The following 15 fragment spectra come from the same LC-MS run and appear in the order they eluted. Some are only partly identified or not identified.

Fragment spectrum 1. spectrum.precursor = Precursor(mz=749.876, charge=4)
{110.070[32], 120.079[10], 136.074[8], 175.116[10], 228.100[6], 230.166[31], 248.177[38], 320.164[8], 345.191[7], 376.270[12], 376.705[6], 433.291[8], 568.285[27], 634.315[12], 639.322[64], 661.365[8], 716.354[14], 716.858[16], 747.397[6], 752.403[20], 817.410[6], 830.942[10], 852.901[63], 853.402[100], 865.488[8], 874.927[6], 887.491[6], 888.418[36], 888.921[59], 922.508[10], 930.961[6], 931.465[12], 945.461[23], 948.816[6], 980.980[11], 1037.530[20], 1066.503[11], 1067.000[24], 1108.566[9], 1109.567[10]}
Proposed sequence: [+229.1629]-DTSTIGQERVDSAN[+0.9840]ALAN[+0.9840]GLIAGGHAAR (0.90) or [+229.1629]-DTSTIGQ[+0.9840]ERVDSANALAN[+0.9840]GLIAGGHAAR (0.05)
The fragments leave the site open.
Formula: C121[13C]4H207N38[15N]O46
Protein match: Spectrin beta chain (Sptbn2, Q68FG2)
Organism: Mus musculus
Peak annotations for the first candidate: 853.402 -> b14++ iso1, 639.322 -> y7, 852.901 -> b14++, 888.921 -> b15++ iso1, 888.418 -> b15++, 110.070 -> Imm-H, 230.166 -> tag ion, 568.285 -> y6, 1067.000 -> b19++ iso1, 1037.530 -> y11, 752.403 -> y8, 716.858 -> b11++ iso1, 716.354 -> b11++, 634.315 -> b4, 1066.503 -> b19++, 1109.567 -> y12 iso1, 175.116 -> y1, 922.508 -> y10, 1108.566 -> y12, 865.488 -> y9, 320.164 -> y7++, 345.191 -> b1, 747.397 -> b5, 376.705 -> y8++

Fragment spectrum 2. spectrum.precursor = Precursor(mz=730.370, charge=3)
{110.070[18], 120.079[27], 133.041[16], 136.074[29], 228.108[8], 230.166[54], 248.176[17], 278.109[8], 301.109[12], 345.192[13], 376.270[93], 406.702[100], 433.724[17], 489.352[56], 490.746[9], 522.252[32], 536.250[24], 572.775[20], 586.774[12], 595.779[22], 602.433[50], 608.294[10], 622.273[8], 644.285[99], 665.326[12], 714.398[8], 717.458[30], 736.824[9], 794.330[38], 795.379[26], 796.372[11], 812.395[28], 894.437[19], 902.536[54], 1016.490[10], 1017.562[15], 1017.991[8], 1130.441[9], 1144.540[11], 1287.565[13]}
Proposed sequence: no peptide assigned

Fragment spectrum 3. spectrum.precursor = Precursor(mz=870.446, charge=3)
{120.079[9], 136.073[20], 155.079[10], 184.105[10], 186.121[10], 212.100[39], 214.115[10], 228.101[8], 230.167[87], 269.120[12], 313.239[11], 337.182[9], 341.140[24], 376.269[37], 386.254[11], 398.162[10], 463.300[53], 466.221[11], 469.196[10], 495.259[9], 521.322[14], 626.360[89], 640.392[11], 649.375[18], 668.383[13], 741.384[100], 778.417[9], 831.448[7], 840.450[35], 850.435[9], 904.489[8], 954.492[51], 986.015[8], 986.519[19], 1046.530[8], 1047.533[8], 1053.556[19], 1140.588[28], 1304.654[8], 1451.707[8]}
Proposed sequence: LGPNEQYK[+229.1629]FYSVNVDYSK[+229.1629] (0.90)
Formula: C115[13C]8H183N25[15N]2O35
Protein match: Cytochrome c oxidase subunit NDUFA4 (Ndufa4, Q62425)
Organism: Mus musculus
Peak annotations: 741.384 -> y4, 626.360 -> y3, 230.167 -> tag ion, 463.300 -> y2, 954.492 -> y6, 212.100 -> internal PN, 376.269 -> y1, 840.450 -> y5, 1140.588 -> y8, 341.140 -> internal PNE, 136.073 -> Imm-Y, 986.519 -> y12++ iso1, 1053.556 -> y7, 649.375 -> internal QYK[+229.1629], 521.322 -> internal YK[+229.1629], 668.383 -> internal YK[+229.1629]F, 269.120 -> internal GPN, 184.105 -> internal PN-CO, 155.079 -> internal GP, 214.115 -> internal VN, 469.196 -> internal PNEQ, 398.162 -> internal FYS, 186.121 -> internal VN-CO, 778.417 -> internal EQYK[+229.1629], 120.079 -> Imm-F, 904.489 -> y11++, 986.015 -> y12++, 831.448 -> internal YK[+229.1629]FY

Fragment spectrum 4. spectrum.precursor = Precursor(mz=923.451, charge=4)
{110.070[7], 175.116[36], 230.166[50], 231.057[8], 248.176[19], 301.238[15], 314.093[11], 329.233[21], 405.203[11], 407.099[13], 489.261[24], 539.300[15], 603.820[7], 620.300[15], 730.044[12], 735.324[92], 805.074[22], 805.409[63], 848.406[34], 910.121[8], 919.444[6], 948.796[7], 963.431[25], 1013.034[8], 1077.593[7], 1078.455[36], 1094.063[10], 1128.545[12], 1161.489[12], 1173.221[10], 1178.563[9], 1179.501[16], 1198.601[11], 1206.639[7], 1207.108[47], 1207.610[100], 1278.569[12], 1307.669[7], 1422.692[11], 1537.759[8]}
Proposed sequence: [+229.1629]-VC[+57.0215]MDLN[+0.9840]DTVPEYK[+229.1629]ETTEESVK[+229.1629]ETER (0.99)
Formula: C148[13C]12H259N34[15N]3O57S2
Peak annotations: 1207.610 -> y16++ iso1, 735.324 -> b4, 805.409 -> y16+++ iso1, 230.166 -> tag ion, 1207.108 -> y16++, 1078.455 -> b7, 175.116 -> y1, 848.406 -> b5, 963.431 -> b6, 489.261 -> b2, 805.074 -> y16+++, 329.233 -> b1, 1179.501 -> b8, 620.300 -> b3, 539.300 -> y7++, 301.238 -> a1, 407.099 -> internal C[+57.0215]MD, 1278.569 -> b9, 1161.489 -> b8-H2O, 1198.601 -> y16-NH3++, 405.203 -> y3, 1094.063 -> y14++, 1178.563 -> b16++, 231.057 -> internal N[+0.9840]D, 910.121 -> y19+++, 1537.759 -> y11, 603.820 -> y8++, 1206.639 -> y8, 1077.593 -> y7

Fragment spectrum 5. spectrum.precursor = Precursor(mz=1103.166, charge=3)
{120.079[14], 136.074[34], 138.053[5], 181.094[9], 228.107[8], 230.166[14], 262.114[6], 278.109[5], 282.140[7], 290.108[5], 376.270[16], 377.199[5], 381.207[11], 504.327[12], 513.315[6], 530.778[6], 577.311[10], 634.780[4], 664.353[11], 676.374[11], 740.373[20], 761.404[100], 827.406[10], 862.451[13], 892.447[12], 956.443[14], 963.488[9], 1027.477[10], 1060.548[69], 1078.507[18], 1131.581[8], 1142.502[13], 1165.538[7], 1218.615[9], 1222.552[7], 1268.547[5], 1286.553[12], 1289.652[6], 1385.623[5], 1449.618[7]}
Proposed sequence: [+229.1629]-M[+15.9949]SLYSEADSGYGSYGGFASAPTTPC[+57.0215]QK[+229.1629] as its M+1 isotope (0.99)
Formula: C138[13C]8H218N32[15N]2O49S2
Protein match: E3 ubiquitin-protein ligase TRIM9 (Trim9, Q8C7M3)
Organism: Mus musculus
Peak annotations: 761.404 -> y4, 1060.548 -> y7, 136.074 -> Imm-Y, 740.373 -> b4, 1078.507 -> b8-CH4SO, 376.270 -> y1, 956.443 -> b6, 230.166 -> tag ion, 120.079 -> Imm-F, 862.451 -> y5, 1142.502 -> b8, 892.447 -> b6-CH4SO, 504.327 -> y2, 1286.553 -> b10, 676.374 -> b4-CH4SO, 381.207 -> y4++, 664.353 -> y3, 577.311 -> b3, 1027.477 -> b7, 827.406 -> b5, 963.488 -> y6, 1218.615 -> y9, 1131.581 -> y8, 1222.552 -> b10-CH4SO, 1165.538 -> b9-CH4SO, 1449.618 -> b11, 513.315 -> b3-CH4SO, 530.778 -> y7++, 1289.652 -> y10, 262.114 -> internal GGF, 1385.623 -> b11-CH4SO, 278.109 -> internal GYG, 1268.547 -> b10-H2O, 377.199 -> b1

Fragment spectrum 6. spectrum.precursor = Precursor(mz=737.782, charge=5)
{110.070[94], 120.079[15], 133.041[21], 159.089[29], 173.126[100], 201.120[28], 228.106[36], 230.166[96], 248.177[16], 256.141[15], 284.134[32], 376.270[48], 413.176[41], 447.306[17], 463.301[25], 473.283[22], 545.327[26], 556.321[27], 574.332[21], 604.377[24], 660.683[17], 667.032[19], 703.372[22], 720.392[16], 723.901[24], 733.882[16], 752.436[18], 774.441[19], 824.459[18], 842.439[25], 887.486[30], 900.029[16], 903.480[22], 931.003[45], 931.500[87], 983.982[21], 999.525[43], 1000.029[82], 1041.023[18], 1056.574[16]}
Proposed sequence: SIDK[+229.1629]TEVC[+57.0215]PWEIHSQSLLEDENRLISK[+229.1629] (0.90)
Formula: C155[13C]8H264N40[15N]2O52S
Protein match: Metabotropic glycine receptor (Gpr158, Q8C419)
Organism: Mus musculus
Peak annotations: 173.126 -> a2, 230.166 -> tag ion, 110.070 -> Imm-H, 931.500 -> y14++ iso1, 1000.029 -> y15++ iso1, 376.270 -> y1, 931.003 -> y14++, 999.525 -> y15++, 413.176 -> internal PWE, 887.486 -> y13++, 159.089 -> Imm-W, 201.120 -> b2, 556.321 -> internal DK[+229.1629]T-H2O, 463.301 -> y2, 903.480 -> b6, 703.372 -> internal DK[+229.1629]TE, 574.332 -> internal DK[+229.1629]T, 133.041 -> Imm-C(cam), 774.441 -> b5

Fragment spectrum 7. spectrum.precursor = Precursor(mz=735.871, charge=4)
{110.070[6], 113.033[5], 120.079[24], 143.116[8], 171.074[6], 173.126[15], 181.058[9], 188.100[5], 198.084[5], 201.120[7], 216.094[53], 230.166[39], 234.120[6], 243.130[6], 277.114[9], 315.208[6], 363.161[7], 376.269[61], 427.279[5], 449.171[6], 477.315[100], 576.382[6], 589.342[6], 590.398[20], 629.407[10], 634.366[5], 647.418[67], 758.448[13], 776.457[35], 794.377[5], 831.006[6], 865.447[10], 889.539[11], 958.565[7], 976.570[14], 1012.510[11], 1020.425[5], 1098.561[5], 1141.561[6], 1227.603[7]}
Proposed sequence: TNFGSSK[+229.1629]FEFETNM[+15.9949]VSLEGLTK[+229.1629] (0.99)
Formula: C125[13C]8H208N28[15N]2O42S
Protein match: Triple functional domain protein (Trio, Q0KL02)
Organism: Mus musculus
Peak annotations: 477.315 -> y2, 647.418 -> y4, 376.269 -> y1, 216.094 -> b2, 230.166 -> tag ion, 776.457 -> y5, 120.079 -> Imm-F, 590.398 -> y3, 173.126 -> internal SL-CO, 976.570 -> y7, 758.448 -> y5-H2O, 889.539 -> y6, 629.407 -> y4-H2O, 277.114 -> internal FE, 201.120 -> internal SL, 958.565 -> y7-H2O, 363.161 -> b3, 1227.603 -> b9, 315.208 -> y4-H2O++, 589.342 -> internal GSSK[+229.1629], 243.130 -> internal LE, 1098.561 -> b8, 188.100 -> a2, 198.084 -> b2-H2O, 634.366 -> internal K[+229.1629]FE

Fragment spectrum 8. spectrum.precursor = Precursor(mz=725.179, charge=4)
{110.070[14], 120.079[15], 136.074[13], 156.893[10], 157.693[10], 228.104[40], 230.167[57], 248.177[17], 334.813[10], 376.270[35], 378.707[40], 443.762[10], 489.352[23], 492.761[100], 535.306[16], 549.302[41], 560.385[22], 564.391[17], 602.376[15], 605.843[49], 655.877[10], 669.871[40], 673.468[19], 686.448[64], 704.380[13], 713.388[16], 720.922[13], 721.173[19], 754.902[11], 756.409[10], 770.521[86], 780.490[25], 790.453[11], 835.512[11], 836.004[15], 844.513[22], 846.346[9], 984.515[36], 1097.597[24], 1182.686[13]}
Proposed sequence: [+229.1629]-SRPADLDLIQSTPFK[+229.1629]PLALK[+229.1629] (0.99)
Formula: C125[13C]12H228N29[15N]3O35
Protein match: Mitochondrial fission factor (Mff, Q6PCP5)
Organism: Mus musculus
Peptide ends: one end was not made by the enzyme
Peak annotations: 492.761 -> b7++, 770.521 -> y5, 686.448 -> y8++, 230.167 -> tag ion, 605.843 -> b9++, 549.302 -> b8++, 378.707 -> b5++, 669.871 -> b10++, 984.515 -> b7, 376.270 -> y1, 780.490 -> y10++, 1097.597 -> b8, 489.352 -> y2, 560.385 -> y3, 844.513 -> y11++, 721.173 -> prec-NH3++++ iso1, 673.468 -> y4, 564.391 -> y6++, 713.388 -> b11++, 120.079 -> Imm-F, 836.004 -> y11-NH3++, 602.376 -> internal PFK[+229.1629], 704.380 -> b11-H2O++, 720.922 -> prec-NH3++++, 754.902 -> b12-H2O++, 835.512 -> y11-H2O++, 756.409 -> b5

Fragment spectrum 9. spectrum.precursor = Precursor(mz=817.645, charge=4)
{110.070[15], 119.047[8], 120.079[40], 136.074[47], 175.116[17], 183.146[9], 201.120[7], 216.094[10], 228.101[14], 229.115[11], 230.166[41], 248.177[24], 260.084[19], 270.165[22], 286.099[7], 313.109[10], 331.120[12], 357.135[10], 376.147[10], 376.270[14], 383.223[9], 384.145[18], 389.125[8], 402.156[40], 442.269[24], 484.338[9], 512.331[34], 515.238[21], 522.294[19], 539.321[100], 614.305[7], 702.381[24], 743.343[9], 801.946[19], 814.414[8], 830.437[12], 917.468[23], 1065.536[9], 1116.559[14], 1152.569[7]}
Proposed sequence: SGDAAIVEMVPGK[+229.1629]PM[+15.9949]C[+57.0215]VESFSQYPPLGR (0.45) or SGDAAIVEM[+15.9949]VPGK[+229.1629]PMC[+57.0215]VESFSQYPPLGR (0.30) or SGDAAIVEMVP[+15.9949]GK[+229.1629]PMC[+57.0215]VESFSQYPPLGR (0.15)
The fragments leave the site open.
Protein match: Elongation factor 1-alpha 2 (Eef1a2, P62631)
Organism: Mus musculus
Peak annotations for the first candidate: 539.321 -> y5, 136.074 -> Imm-Y, 230.166 -> tag ion, 120.079 -> Imm-F, 402.156 -> b5, 512.331 -> internal PGK[+229.1629], 702.381 -> y6, 442.269 -> y4, 917.468 -> y8, 270.165 -> y5++, 515.238 -> b6, 260.084 -> b3, 522.294 -> y5-NH3, 384.145 -> b5-H2O, 175.116 -> y1, 830.437 -> y7, 331.120 -> b4, 229.115 -> internal VE, 313.109 -> b4-H2O, 216.094 -> internal SQ, 743.343 -> b8, 614.305 -> b7, 201.120 -> internal VE-CO

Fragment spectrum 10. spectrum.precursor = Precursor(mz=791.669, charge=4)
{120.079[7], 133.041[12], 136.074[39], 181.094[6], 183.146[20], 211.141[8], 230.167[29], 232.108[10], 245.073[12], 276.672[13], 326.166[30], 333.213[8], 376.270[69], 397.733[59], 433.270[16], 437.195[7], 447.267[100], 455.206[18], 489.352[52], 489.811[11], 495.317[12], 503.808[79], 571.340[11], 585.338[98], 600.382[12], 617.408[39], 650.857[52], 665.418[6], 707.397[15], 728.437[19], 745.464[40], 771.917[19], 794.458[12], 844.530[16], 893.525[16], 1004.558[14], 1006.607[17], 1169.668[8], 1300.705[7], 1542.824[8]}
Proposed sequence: [+229.1629]-KHGLEVIYMIEPIDEYC[+57.0215]VQQLK[+229.1629] (0.50) or K[+229.1629]HGLEVIYMIEPIDEYC[+57.0215]VQQLK[+229.1629] (0.50)
The fragments leave the site open.
Protein match: Heat shock protein HSP 90-alpha (Hsp90aa1, P07901)
Organism: Mus musculus
Peak annotations for the first candidate: 447.267 -> b6++, 585.338 -> b8++, 503.808 -> b7++, 376.270 -> y1, 397.733 -> b5++, 650.857 -> b9++, 489.352 -> y2, 745.464 -> y4, 136.074 -> Imm-Y, 617.408 -> y3, 326.166 -> internal PID, 230.167 -> tag ion, 183.146 -> internal PI-CO, 728.437 -> y4-NH3, 771.917 -> b11++, 455.206 -> internal EPID, 1006.607 -> b7, 844.530 -> y5, 893.525 -> b6, 707.397 -> b10++, 1004.558 -> y6, 276.672 -> b3++, 133.041 -> Imm-C(cam), 600.382 -> y3-NH3, 794.458 -> b5, 245.073 -> internal DE, 495.317 -> b2, 1169.668 -> b8, 211.141 -> internal PI, 333.213 -> b4++, 1542.824 -> b11, 1300.705 -> b9, 665.418 -> b4

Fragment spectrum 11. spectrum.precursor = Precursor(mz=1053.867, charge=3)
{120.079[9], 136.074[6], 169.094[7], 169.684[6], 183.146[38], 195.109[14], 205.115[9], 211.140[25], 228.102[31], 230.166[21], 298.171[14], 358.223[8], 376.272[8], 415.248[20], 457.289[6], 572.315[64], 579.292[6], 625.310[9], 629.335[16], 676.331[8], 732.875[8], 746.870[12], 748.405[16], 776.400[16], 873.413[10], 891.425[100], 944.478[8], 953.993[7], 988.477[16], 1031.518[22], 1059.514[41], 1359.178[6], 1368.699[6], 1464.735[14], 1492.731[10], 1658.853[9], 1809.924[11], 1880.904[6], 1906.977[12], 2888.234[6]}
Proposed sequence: [+229.1629]-GAVN[+0.9840]GFDPAPPPPGLGSSRPSSAPGMLPLSV (0.90)
Formula: C138[13C]4H224N35[15N]O43S
Protein match: Nuclear distribution protein nudE-like 1 (Ndel1, Q9ERR1)
Organism: Mus musculus
Peak annotations: 891.425 -> b7, 572.315 -> b4, 1059.514 -> b9, 183.146 -> internal LP-CO, 211.140 -> internal LP, 1031.518 -> a9, 230.166 -> tag ion, 415.248 -> y4, 629.335 -> b5, 988.477 -> b8, 748.405 -> a6, 776.400 -> b6, 298.171 -> internal PLS, 195.109 -> internal PP, 1906.977 -> y20, 1809.924 -> y19, 873.413 -> b7-H2O, 120.079 -> Imm-F, 205.115 -> y2, 358.223 -> b2, 169.094 -> internal PA, 953.993 -> y20++, 457.289 -> b3

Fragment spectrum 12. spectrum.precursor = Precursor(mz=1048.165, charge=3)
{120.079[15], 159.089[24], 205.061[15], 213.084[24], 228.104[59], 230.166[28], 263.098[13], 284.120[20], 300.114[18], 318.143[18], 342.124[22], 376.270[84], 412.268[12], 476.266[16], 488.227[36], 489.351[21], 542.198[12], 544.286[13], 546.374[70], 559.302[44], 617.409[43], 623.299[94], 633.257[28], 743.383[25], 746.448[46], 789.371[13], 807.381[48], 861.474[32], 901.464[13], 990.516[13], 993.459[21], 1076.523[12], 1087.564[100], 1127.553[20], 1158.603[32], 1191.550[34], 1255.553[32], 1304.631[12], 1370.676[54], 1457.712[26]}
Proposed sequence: [+229.1629]-M[+31.9898]VMPSWFDLM[+15.9949]GLSPDAPEDEAGIK[+229.1629] (0.45) or [+229.1629]-MVM[+31.9898]PSWFDLM[+15.9949]GLSPDAPEDEAGIK[+229.1629] (0.40)
The fragments leave the site open.
Protein match: Acyl-protein thioesterase 2 (Lypla2, Q9WTL7)
Organism: Mus musculus
Peak annotations for the first candidate: 1087.564 -> y8, 623.299 -> b3, 376.270 -> y1, 546.374 -> y3, 1370.676 -> y11, 807.381 -> b5, 746.448 -> y5, 617.409 -> y4, 861.474 -> y6, 1255.553 -> b8, 1158.603 -> y9, 230.166 -> tag ion, 633.257 -> internal PSWFD, 1457.712 -> y12, 213.084 -> internal PD, 159.089 -> Imm-W, 342.124 -> internal PED, 993.459 -> b6, 489.351 -> y2, 284.120 -> internal PDA, 318.143 -> internal LM[+15.9949]G, 300.114 -> internal SPD, 120.079 -> Imm-F, 205.061 -> internal M[+15.9949]G, 990.516 -> y7, 544.286 -> y8++, 263.098 -> internal FD, 789.371 -> b5-H2O, 542.198 -> internal PEDEA

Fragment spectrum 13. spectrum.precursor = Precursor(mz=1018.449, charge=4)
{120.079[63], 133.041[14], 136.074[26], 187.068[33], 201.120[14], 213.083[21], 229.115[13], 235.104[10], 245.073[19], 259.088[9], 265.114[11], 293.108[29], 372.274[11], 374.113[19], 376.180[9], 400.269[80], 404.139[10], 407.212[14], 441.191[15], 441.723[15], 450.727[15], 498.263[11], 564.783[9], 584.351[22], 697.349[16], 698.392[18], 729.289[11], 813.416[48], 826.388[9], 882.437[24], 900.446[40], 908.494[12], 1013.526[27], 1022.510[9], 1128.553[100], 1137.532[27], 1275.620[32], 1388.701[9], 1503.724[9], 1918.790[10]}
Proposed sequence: [+229.1629]-GLPSNN[+0.9840]SLDFLDEEYEVPDLDGTRAPVN[+0.9840]GC[+57.0215]C[+57.0215]SLEG (0.85)
Formula: C169[13C]4H265N42[15N]O66S2
Peak annotations: 1128.553 -> b9, 400.269 -> b2, 120.079 -> Imm-F, 813.416 -> b6, 900.446 -> b7, 187.068 -> y2-H2O, 1275.620 -> b10, 293.108 -> internal EY, 1013.526 -> b8, 136.074 -> Imm-Y, 882.437 -> b7-H2O, 584.351 -> b4, 213.083 -> internal PD, 245.073 -> internal DE, 374.113 -> internal DEE, 698.392 -> b5, 441.191 -> internal EVPD, 133.041 -> Imm-C(cam), 201.120 -> internal SL, 229.115 -> internal LD, 372.274 -> a2, 265.114 -> internal EY-CO, 1918.790 -> y18, 376.180 -> internal LDF, 1388.701 -> b11, 259.088 -> internal EE, 1503.724 -> b12

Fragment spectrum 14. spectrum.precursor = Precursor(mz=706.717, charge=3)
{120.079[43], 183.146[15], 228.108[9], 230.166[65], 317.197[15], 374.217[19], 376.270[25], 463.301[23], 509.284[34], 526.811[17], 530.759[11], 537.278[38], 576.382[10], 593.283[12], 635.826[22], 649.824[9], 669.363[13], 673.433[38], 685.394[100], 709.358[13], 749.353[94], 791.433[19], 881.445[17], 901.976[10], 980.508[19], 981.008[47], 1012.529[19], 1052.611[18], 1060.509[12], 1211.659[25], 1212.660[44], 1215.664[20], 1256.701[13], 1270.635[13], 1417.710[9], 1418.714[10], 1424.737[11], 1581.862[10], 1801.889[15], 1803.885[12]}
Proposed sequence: not identified

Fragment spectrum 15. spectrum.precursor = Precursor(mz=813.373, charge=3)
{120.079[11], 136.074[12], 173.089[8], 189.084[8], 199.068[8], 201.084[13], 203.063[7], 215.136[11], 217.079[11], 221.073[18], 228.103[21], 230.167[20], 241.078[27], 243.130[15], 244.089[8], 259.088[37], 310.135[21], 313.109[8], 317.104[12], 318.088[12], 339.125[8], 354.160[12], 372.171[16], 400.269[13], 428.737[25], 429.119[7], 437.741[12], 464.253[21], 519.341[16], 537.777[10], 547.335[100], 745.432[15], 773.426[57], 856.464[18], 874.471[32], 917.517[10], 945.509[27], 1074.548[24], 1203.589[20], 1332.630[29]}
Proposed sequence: [+229.1629]-IGFPETAEEELEEIASENSD (0.90)
Formula: C101[13C]4H161N22[15N]O43
Protein match: Serine-threonine kinase receptor-associated protein (Strap, Q9Z1Z2)
Organism: Mus musculus
Peptide ends: one end was not made by the enzyme
Peak annotations: 547.335 -> b3, 773.426 -> b5, 259.088 -> internal EE, 874.471 -> b6, 1332.630 -> b10, 241.078 -> internal EE-H2O, 945.509 -> b7, 1074.548 -> b8, 230.167 -> tag ion, 1203.589 -> b9, 221.073 -> y2, 856.464 -> b6-H2O, 372.171 -> internal EEL, 519.341 -> a3, 745.432 -> a5, 243.130 -> internal EL, 400.269 -> b2, 201.084 -> internal AE, 318.088 -> y3-NH3, 354.160 -> internal EEL-H2O, 317.104 -> y3-H2O, 215.136 -> internal EL-CO, 217.079 -> internal SE, 120.079 -> Imm-F, 917.517 -> a7, 189.084 -> internal SE-CO, 173.089 -> internal TA, 244.089 -> internal EN, 199.068 -> internal SE-H2O, 203.063 -> y2-H2O

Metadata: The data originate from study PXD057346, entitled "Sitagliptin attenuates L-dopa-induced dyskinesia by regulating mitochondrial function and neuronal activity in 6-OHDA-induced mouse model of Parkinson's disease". Sampled organism(s): Mus musculus. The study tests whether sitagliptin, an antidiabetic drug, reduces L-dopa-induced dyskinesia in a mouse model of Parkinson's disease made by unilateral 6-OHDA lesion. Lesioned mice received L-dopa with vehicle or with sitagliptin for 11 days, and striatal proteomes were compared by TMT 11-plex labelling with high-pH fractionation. Experimental condition: run type: fraction series; material: striatum; mixed conditions: vehicle + L-dopa and sitagliptin + L-dopa; fraction: fraction 03. Proteolysis was carried out with trypsin. Spectra were recorded on Orbitrap Exploris 240 using HCD fragmentation.